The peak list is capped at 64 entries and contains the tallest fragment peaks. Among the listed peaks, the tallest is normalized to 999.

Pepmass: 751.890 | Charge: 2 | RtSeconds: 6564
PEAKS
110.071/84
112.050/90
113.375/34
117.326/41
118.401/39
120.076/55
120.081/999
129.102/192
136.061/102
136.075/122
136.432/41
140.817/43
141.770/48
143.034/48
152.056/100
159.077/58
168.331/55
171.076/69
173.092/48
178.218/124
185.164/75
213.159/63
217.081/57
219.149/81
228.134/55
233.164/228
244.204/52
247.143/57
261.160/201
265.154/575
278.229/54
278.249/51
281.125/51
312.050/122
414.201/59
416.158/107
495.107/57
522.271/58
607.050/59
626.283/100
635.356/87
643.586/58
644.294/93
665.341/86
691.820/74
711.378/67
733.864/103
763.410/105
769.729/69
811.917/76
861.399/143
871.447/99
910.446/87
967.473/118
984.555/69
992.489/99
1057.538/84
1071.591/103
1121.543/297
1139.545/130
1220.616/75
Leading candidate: FLFGGLAGM(ox)GATVFV (very high, 99%)
PTMs: oxidation on M9; Calculated mass: 1501.7639 Da; Species: Homo sapiens; Order not shown by the fragments: F1-L2, F3-G5, A7-G8, A11-T12, F14-V15
Peak identities:
y2 265.154
b2 261.160
b5 522.271
b6 635.356
b8 763.410
b9 910.446
b10 967.473
b12 1139.545
y2-H2O 247.143
b12-H2O 1121.543
b13-H2O 1220.616
a2 233.164
int(AT) 173.092
int(GGL) 228.134
imm. F 120.081

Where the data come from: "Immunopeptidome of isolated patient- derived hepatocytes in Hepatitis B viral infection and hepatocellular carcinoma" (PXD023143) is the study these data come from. The sample was obtained from Homo sapiens. A protease was not used on the sample before the peptides were measured. Fragmentation: HCD; instrument: Orbitrap Fusion Lumos.